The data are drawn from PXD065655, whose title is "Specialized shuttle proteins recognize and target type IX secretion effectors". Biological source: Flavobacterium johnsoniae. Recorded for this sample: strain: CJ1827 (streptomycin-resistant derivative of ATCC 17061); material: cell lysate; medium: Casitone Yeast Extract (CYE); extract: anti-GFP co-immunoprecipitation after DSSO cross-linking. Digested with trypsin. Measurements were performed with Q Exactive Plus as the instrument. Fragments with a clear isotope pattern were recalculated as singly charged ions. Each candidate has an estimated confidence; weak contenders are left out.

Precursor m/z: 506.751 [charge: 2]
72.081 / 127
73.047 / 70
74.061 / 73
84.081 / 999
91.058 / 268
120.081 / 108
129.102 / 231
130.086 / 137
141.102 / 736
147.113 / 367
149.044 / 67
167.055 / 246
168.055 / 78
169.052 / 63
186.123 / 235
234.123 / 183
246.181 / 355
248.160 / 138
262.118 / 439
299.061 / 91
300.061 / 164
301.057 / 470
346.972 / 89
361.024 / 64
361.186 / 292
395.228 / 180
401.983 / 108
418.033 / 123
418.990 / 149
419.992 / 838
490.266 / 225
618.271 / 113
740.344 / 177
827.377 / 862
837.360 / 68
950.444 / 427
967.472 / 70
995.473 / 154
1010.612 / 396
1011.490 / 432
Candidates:
1. (cam)-KSETDFTK 0.75
2. K(cam)SETDFTK 0.15
Observed mass: 1011.487 Da
What each peak is (top candidate): immonium T = 74.061, immonium K-NH3 = 84.081, immonium F = 120.081, y1-H2O = 129.102, y1-NH3 = 130.086, y1 = 147.113, b1 = 186.123, y2 = 248.160, y3 = 395.228, b5 = 618.271, y6 = 740.344, y7 = 827.377